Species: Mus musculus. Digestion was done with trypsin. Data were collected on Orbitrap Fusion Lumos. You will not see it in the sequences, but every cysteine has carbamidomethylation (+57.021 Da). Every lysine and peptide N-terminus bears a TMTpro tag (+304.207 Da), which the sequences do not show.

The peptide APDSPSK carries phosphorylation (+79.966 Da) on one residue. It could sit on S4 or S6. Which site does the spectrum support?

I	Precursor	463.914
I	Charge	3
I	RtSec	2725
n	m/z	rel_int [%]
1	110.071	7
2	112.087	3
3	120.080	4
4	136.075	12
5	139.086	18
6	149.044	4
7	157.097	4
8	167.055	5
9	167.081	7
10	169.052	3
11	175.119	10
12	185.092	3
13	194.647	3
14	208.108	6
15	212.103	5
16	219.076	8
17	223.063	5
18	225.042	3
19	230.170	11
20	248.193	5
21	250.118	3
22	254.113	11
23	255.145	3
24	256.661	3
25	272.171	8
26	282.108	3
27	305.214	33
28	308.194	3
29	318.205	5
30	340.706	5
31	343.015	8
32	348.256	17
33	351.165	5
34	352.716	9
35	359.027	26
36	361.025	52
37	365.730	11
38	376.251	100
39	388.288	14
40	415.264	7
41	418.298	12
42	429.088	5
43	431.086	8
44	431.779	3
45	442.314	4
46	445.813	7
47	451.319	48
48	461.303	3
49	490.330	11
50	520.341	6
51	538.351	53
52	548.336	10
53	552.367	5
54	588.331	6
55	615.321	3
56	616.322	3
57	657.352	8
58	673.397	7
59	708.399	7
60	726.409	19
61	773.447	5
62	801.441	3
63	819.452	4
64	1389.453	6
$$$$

The modification must be on S4, not on S6, to fit y3^2 at 318.205 and y2 at 538.351. It is on S4, making the peptide APDS[Phospho]PSK.

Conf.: 99%
Peak labels: 376.251: b1; 538.351: y2; 451.319: y1; 305.214: tag ion; 348.256: a1; 352.716: y4-H3PO4^2; 657.352: b4-H3PO4; 588.331: b3; 520.341: y2-H2O; 318.205: y3^2; 819.452: y5-H3PO4